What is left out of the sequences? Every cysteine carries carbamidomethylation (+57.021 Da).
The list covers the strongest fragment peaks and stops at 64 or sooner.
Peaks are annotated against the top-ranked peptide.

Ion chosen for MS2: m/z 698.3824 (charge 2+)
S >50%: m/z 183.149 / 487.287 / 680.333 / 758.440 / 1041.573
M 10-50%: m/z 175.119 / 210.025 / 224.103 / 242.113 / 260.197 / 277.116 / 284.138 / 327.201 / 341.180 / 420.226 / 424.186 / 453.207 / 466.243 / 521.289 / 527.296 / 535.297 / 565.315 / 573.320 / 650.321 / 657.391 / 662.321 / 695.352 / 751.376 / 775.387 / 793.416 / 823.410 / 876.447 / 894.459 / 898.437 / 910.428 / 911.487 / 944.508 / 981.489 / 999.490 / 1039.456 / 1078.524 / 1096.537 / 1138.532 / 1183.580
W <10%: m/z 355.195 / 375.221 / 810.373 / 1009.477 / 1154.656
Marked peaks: 224.103 is b3-H2O; 242.113 is b3; 327.201 is a4; 341.180 is int(PGSV); 355.195 is b4; 487.287 is y5; 521.289 is y10++; 657.391 is y7; 758.440 is y8; 1041.573 is y10; 1154.656 is y11
Candidate: GSPLPWTGLPGSVK
Confidence: 0.90
Alternative assignments: none found
Modified residues: none; Chemical formula: C65H102N16O18; Intensity explained: 34%; Backbone bonds with an ion: 5 of 13; Source protein: Fish-egg lectin (FEL, B5X7U2); Organism: Salmo salar; Precursor neutral mass: 1394.750 Da; Termini: one end was not made by the enzyme; Order taken from the database: G1-P3, P5-W6, G8-L9, P10-K14

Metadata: Sample species: Salmo salar. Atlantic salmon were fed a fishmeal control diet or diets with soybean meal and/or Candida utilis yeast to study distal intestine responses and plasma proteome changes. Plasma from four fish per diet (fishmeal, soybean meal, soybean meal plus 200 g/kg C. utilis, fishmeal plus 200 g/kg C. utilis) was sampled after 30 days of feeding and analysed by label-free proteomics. Plasma diluted to 40 µg protein, in-solution trypsin digestion, ZipTip C18 cleanup; nanoLC on 50 cm Acclaim PepMap C18 coupled to Q Exactive, DDA top-10 HCD, label-free MS1 quantification with MaxQuant. Experimental condition: material: blood plasma. The digesting enzyme was trypsin. Measurements were performed with Q Exactive as the instrument.